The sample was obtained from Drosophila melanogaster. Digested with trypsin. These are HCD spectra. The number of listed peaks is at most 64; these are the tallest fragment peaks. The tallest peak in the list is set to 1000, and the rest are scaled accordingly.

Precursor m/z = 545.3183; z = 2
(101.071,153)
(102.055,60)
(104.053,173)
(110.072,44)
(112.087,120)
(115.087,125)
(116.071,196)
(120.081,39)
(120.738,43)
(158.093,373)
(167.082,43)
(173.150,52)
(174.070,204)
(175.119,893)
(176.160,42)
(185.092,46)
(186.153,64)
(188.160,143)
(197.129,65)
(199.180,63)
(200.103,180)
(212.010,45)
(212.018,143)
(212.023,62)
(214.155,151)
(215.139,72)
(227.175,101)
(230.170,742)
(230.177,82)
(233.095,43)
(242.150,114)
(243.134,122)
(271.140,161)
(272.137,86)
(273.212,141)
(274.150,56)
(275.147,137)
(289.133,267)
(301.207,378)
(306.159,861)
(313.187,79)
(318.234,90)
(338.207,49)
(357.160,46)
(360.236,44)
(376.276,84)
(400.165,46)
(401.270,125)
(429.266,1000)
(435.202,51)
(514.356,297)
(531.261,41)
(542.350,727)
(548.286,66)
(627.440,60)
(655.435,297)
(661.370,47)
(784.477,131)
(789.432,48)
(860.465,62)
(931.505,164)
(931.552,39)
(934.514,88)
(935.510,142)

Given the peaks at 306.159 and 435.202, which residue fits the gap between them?
Delta = 129.043; match: glutamate (E) (residue mass 129.043).

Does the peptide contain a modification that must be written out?
Yes, the peptide is modified: a TMT 6/10/11-plex tag on the N-terminus.

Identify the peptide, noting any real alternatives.
[TMT6plex]-ALQLEMR
Chance of being right: 85%
Lower-ranked matches: [TMT6plex]-AQLLEMR, probability 15%
The order of two neighbouring residues is in doubt.

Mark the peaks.
- imm(Q), 101.07
- imm(E), 102.06
- imm(M), 104.05
- imm(R-NH3), 112.09
- y1-NH3, 158.09
- y1, 175.12
- int(LQ-CO), 214.16
- int(LE-CO), 215.14
- cleaved tag, 230.17
- int(LQ), 242.15
- int(LE), 243.13
- a1, 273.21
- y2-NH3, 289.13
- b1, 301.21
- y2, 306.16
- y3, 435.20
- a3, 514.36
- y4-NH3, 531.26
- b3, 542.35
- y4, 548.29
- a4, 627.44
- b4, 655.44
- b5, 784.48
- y6, 789.43

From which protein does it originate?
Cornetto, isoform C (corn, Q8IQ73), residues 483 to 489.

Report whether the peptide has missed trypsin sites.
No, none.

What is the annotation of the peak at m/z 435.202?
At m/z 435.202 the ion is y3, which denotes the last 3 residues (EMR), charge 1+.